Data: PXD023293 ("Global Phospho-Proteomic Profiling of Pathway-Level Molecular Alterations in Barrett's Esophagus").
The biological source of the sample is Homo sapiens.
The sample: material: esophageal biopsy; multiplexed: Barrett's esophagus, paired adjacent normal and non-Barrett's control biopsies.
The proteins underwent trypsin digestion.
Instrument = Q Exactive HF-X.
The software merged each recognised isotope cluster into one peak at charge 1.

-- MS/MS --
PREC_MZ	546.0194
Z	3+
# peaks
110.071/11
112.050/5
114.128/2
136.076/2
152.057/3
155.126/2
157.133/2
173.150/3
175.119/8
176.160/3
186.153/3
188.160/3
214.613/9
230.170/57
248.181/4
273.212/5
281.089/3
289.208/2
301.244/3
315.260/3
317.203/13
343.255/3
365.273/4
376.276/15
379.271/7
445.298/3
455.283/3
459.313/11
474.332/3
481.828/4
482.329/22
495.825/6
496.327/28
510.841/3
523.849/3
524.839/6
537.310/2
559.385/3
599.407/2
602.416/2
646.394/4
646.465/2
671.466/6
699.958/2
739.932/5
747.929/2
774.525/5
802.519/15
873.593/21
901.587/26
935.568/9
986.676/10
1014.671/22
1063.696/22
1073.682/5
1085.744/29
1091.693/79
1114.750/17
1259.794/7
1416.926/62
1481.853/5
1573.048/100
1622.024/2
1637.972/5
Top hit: (tmt)-SK(tmt)QVIVM(ox)K(tmt)
Estimated probability: 90%
Next best: none in contention
Monoisotopic mass: 1635.0362 Da | Precursor error: +0.1 ppm | Matched intensity: 28% | Backbone bonds with an ion: 5 of 7 | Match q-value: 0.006 | Protein: NAD(P) transhydrogenase, mitochondrial (NNT, Q13423) | Position in protein: 1035-1042 | Protein's organism: Homo sapiens | Precursor neutral mass: 1635.036 Da | Order taken from the database: K2-Q3, V6-M7
Peak assignments: {"tag ion": 230.170, "a1": 289.208, "b1": 317.203, "y1": 376.276, "y2-64": 459.313, "a2": 646.465, "y4-64": 671.466, "a3": 774.525, "b3": 802.519, "a4": 873.593, "b4": 901.587, "a5": 986.676, "b5": 1014.671}